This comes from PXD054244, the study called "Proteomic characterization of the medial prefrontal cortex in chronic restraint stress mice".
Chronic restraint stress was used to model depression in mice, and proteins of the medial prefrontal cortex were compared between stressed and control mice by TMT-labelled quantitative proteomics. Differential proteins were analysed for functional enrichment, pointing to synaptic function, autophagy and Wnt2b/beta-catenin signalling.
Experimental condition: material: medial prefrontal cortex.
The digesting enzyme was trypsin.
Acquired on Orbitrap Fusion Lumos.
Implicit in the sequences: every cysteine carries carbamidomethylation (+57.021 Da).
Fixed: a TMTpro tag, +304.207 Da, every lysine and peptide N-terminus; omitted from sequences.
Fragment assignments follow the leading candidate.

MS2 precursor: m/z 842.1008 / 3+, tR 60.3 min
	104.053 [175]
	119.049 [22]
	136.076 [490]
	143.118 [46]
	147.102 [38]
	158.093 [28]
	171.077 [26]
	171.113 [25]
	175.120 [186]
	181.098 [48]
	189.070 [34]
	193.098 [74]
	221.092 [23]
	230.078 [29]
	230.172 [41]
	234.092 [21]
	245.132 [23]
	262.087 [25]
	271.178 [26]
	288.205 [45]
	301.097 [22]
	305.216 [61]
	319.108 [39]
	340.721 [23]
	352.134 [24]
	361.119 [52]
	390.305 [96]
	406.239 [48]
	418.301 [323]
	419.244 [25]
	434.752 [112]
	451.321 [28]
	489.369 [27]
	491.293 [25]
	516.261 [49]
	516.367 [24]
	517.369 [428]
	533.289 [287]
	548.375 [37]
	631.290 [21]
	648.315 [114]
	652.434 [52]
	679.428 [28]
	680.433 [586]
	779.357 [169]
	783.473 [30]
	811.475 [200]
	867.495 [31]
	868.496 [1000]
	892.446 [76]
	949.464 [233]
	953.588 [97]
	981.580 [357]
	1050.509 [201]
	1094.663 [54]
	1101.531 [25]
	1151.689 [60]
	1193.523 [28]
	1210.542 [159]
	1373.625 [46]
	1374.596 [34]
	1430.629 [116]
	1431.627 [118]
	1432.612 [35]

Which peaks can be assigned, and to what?
175.120: y1; 288.205: y2; 419.244: y3; 533.289: y4; 648.315: y5; 779.357: y6; 892.446: y7; 949.464: y8; 1050.509: y9; 1210.542: y10; 1430.629: y12; 418.301: b1; 517.369: b2; 680.433: b3; 811.475: b4; 868.496: b5; 981.580: b6; 1094.663: b7; 1151.689: b8; 158.093: y1-NH3; 271.178: y2-NH3; 516.261: y4-NH3; 631.290: y5-NH3; 1193.523: y10-NH3; 390.305: a1; 489.369: a2; 652.434: a3; 953.588: a6; 143.118: internal GL-CO; 171.113: internal GL; 189.070: internal MG; 193.098: internal GY-CO; 221.092: internal GY; 230.078: internal DN; 234.092: internal CT-CO; 245.132: internal LM; 262.087: internal CT; 301.097: internal CTG-H2O; 319.108: internal CTG; 352.134: internal YMG; 361.119: internal MDN; 104.053: imm M; 136.076: imm Y; 305.216: intact tag; 1431.627: y12 13C

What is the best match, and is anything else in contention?
LVYMGLLGYCTGLMDNMLR
Estimated probability: 0.99

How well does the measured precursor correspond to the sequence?
Theoretical m/z 842.0967; mass error +4.9 ppm.

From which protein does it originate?
NADH dehydrogenase [ubiquinone] 1 subunit C2 (Ndufc2, Q9CQ54), residues 31 to 49.

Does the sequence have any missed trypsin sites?
None were missed.

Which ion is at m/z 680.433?
The signal at m/z 680.433 is annotated b3: the first 3 residues (LVY), charge 1+.